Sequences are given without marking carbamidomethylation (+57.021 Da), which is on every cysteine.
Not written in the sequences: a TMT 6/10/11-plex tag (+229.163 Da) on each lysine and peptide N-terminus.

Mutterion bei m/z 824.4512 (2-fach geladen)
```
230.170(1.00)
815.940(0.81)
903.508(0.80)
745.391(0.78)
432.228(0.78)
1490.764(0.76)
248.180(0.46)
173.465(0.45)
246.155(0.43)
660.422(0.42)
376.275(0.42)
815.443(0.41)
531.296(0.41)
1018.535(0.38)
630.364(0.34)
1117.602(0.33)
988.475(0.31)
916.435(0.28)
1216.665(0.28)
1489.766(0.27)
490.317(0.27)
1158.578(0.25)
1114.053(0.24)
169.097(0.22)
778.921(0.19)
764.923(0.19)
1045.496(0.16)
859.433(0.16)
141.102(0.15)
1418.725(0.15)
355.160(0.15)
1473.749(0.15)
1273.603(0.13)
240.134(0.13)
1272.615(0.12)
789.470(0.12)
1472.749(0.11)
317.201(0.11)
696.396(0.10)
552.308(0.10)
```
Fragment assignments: cleaved tag = 230.170; b1 = 317.201; y1 = 376.275; b2 = 432.228; y2 = 490.317; b3 = 531.296; b4 = 630.364; y4 = 660.422; b5 = 745.391; y5 = 789.470; precursor-H2O++ = 815.443; precursor-NH3++ = 815.940; b6 = 859.433; y6 = 903.508; b7 = 988.475; y7 = 1018.535; b8 = 1045.496; y8 = 1117.602; b9 = 1158.578; y9 = 1216.665; b10 = 1272.615
Match: SDVVDNEGLNK (99%)
Formula: C64[13C]8H120N16[15N]2O25 | Calculated mass: 1646.8881 Da | Share of listed intensity explained: 65% | Cleavages seen: 10 of 10 | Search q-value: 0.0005 | Protein: Type 1 phosphatases regulator (CTHT_0008740, G0S049) | Position in protein: 60-70 | Stretches of unproven order: none

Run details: In terms of species, the sample is from Thermochaetoides thermophila. Enzyme used for proteolysis: trypsin. Acquired on Q Exactive Plus with HCD.